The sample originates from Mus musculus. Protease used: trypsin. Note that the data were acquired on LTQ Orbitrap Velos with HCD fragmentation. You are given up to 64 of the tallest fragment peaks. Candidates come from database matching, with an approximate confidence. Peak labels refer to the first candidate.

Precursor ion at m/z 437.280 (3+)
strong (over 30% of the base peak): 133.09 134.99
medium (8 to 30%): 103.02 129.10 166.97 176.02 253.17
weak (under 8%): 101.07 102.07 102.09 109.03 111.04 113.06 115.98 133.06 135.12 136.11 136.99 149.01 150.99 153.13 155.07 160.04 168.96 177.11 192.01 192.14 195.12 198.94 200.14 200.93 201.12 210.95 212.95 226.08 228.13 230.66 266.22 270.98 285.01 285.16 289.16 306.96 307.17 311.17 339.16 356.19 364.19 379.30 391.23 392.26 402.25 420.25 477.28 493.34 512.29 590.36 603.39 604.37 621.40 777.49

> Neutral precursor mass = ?
Neutral mass: 1308.818 Da; formula: (m/z − 1.00728) × 3.

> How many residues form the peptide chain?
It contains 12 residues.

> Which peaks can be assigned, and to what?
* 153.13 = y1+
* 266.22 = y2+
* 379.30 = y3+
* 493.34 = y4+
* 621.40 = y5+
* 777.49 = y7+
* 192.14 = b2+
* 307.17 = b3+
* 420.25 = b4+
* 590.36 = b6+
* 135.12 = y1-H2O+
* 136.11 = y1-NH3+
* 604.37 = y5-NH3+
* 289.16 = b3-H2O+
* 402.25 = b4-H2O+
* 392.26 = a4+
* 101.07 = immonium Q

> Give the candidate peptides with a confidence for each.
GK(+6.02)DLIGVQNLLK(+6.02), probability 0.99

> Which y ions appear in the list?
y1, y2, y3, y4, y5 and y7.

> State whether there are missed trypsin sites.
No missed sites.

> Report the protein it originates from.
Spectrin alpha chain, non-erythrocytic 1 (Sptan1, P16546), residues 813 to 824.